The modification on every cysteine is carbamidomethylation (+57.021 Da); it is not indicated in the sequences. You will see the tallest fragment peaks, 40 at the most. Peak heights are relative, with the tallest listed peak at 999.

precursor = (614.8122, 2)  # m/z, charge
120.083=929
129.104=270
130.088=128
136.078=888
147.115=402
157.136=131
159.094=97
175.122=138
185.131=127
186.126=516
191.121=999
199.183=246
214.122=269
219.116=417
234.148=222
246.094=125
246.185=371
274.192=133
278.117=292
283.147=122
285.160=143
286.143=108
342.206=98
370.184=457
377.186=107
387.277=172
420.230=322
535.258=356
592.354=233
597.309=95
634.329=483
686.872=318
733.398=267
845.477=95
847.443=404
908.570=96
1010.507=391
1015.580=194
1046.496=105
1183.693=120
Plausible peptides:
1) AFYNVVDWSK	0.99
Chemical formula: C59H81N13O16; Precursor error: +14.2 ppm; Share of listed intensity explained: 68%; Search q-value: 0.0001; Stretches of unproven order: A1-F2
Fragment assignments:
147.115	y1
234.148	y2
420.230	y3
535.258	y4
634.329	y5
733.398	y6
847.443	y7
1010.507	y8
219.116	b2
129.104	y1-H2O
130.088	y1-NH3
191.121	a2
186.126	internal-NV-CO
214.122	internal-NV
278.117	internal-YN
377.186	internal-YNV
120.083	imm F
136.078	imm Y
159.094	imm W

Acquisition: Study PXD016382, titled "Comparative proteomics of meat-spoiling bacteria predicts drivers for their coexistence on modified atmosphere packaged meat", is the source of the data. Sample conditions: material: bacterial cells; medium: meat simulation medium; time: exponential growth phase. Protein digestion was performed with trypsin. Instrument: Q Exactive HF-X (fragmentation by HCD).